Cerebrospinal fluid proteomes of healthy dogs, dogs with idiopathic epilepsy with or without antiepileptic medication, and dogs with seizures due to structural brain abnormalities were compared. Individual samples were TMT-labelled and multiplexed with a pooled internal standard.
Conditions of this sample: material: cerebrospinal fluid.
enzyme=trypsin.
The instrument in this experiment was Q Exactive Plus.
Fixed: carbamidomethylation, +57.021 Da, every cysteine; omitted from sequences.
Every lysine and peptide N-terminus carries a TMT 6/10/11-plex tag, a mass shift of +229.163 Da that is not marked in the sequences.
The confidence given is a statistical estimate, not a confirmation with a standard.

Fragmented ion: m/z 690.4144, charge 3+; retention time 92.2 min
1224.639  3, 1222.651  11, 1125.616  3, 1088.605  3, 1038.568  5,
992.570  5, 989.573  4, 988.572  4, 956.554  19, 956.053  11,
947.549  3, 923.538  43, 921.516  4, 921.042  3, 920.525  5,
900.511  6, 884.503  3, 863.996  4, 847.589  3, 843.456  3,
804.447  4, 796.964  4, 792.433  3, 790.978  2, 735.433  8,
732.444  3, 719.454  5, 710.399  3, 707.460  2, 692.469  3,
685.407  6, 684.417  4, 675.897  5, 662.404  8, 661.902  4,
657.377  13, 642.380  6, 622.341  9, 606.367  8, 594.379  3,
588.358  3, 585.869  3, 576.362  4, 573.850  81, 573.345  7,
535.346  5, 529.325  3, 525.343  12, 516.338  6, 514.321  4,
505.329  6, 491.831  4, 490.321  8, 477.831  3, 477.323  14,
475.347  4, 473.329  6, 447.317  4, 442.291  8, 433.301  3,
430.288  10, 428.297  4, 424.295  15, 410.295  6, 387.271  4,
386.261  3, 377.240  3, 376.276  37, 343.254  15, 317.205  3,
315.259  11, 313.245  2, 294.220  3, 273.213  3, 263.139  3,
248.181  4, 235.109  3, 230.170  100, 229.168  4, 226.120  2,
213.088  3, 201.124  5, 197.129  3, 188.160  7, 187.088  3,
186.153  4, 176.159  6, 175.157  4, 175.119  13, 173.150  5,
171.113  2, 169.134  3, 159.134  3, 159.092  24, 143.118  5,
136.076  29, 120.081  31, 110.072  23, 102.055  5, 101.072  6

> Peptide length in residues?
12 residues long.

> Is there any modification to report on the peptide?
Yes, list deamidation on N6.

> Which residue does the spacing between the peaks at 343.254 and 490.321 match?
Observed difference: 147.067. Matching residue: phenylalanine (F). Residue mass: 147.068.

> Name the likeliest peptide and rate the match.
LFKPSN(deam)GFLETK (99%)

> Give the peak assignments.
y1 = 376.276, y2 = 477.323, y3 = 606.367, y4 = 719.454, y6 = 923.538, y7 = 1038.568, y8 = 1125.616, y9 = 1222.651, y11^2 = 863.996, b1 = 343.254, b2 = 490.321, b3 = 847.589, b3^2 = 424.295, b5^2 = 516.338, b6^2 = 573.850, b8^2 = 675.897, b9^2 = 732.444, b10^2 = 796.964, y3-H2O = 588.358, a1 = 315.259, precursor-H2O^3 = 684.417, internal KPSN(deam) = 657.377, Imm-E = 102.055, Imm-F = 120.081, intact tag = 230.170

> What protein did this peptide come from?
Vitamin K-dependent protein S (A0A8C0NZN2), residues 420 to 431; the same sequence is also encoded elsewhere (other genes: 3).

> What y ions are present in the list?
y1, y2, y3, y4, y6, y7, y8, y9 and y11.

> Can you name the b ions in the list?
b1, b2, b3, b5, b6, b8, b9 and b10.

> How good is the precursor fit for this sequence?
That is an error of +1.8 ppm, since the calculated m/z is 690.4132.